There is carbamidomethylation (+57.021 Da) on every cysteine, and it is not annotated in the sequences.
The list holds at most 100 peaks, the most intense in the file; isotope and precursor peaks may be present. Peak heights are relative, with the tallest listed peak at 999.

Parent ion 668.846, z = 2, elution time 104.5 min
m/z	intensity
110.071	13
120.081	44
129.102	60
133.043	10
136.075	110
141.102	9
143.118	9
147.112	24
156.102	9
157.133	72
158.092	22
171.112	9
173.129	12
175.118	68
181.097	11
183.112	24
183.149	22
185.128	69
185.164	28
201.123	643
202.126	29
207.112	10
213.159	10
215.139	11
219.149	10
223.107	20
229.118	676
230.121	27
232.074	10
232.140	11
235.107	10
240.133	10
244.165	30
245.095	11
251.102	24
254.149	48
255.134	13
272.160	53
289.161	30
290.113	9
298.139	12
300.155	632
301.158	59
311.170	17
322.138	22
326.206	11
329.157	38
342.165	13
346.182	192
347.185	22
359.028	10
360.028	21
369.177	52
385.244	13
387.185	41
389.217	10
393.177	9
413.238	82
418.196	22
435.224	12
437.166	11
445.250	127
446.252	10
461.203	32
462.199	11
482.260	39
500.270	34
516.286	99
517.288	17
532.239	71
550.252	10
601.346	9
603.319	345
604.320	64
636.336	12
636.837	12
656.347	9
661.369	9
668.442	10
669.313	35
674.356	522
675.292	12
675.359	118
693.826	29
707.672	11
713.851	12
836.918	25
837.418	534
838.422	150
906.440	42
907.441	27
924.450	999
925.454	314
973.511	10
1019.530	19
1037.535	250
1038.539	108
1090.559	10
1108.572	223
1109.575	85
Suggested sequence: no peptide assigned

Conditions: The sample: organism: microbial mat metagenome (Epsilon- and Gammaproteobacteria); material: filamentous microbial biofilm; setting: shallow-water marine gas vent, about 3 m depth; extract: total protein, Laemmli buffer and urea, in-gel trypsin digest; method: label-free nanoLC-MS/MS, C18, Q Exactive HF, data-dependent acquisition. The peptides result from digestion with trypsin.